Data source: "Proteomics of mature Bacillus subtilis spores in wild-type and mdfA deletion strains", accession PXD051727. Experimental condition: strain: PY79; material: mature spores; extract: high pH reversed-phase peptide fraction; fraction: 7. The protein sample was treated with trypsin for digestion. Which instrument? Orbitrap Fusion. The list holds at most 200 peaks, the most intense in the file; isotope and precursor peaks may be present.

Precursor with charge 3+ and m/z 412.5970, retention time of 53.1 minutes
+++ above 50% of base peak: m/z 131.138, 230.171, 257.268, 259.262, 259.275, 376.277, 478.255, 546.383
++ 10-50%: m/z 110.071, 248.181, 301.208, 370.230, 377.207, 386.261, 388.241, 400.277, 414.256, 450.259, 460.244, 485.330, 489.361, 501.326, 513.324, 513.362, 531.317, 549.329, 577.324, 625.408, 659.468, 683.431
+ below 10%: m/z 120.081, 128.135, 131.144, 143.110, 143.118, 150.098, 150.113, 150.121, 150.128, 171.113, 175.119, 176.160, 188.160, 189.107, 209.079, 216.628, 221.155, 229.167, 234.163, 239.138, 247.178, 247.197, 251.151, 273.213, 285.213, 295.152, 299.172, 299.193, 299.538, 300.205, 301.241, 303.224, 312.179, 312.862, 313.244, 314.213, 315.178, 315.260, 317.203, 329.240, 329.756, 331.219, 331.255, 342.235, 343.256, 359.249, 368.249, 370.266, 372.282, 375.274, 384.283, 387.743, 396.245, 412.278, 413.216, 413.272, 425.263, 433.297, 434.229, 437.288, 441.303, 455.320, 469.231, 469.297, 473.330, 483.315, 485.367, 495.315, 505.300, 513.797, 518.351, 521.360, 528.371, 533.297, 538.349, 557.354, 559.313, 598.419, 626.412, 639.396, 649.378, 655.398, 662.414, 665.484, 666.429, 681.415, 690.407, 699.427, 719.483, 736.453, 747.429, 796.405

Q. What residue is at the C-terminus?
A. Lysine (K).

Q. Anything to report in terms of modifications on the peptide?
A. Yes. The peptide carries the following: a TMT 6/10/11-plex tag on the N-terminus, oxidation on M1 and a TMT 6/10/11-plex tag on K7.

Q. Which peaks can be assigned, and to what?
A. y1 376.277; y2 489.361; y3 546.383; y4 659.468; b1 377.207; b2 478.255; b3 577.324; b4 690.407; b5 747.429; y1-NH3 359.249; y3-H2O 528.371; b2-CH4SO 414.256; b2-H2O 460.244; b3-CH4SO 513.324; b3-H2O 559.313; b4-CH4SO 626.412; b5-CH4SO 683.431; a2 450.259; a3 549.329; a4 662.414; tag ion 230.171; tag reporter 128.135; tag reporter 131.138; tag reporter 131.144

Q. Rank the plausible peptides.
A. (tmt)-M(ox)TVLGIK(tmt) (99%)
Likely co-fragmented peptide: (tmt)-ASLPTLLHR (3+), giving y1 175.119; y2 312.179; b2 388.241; y3 425.263; b3 501.326; y4 538.349; y5 639.396; b5 699.427; y6 736.453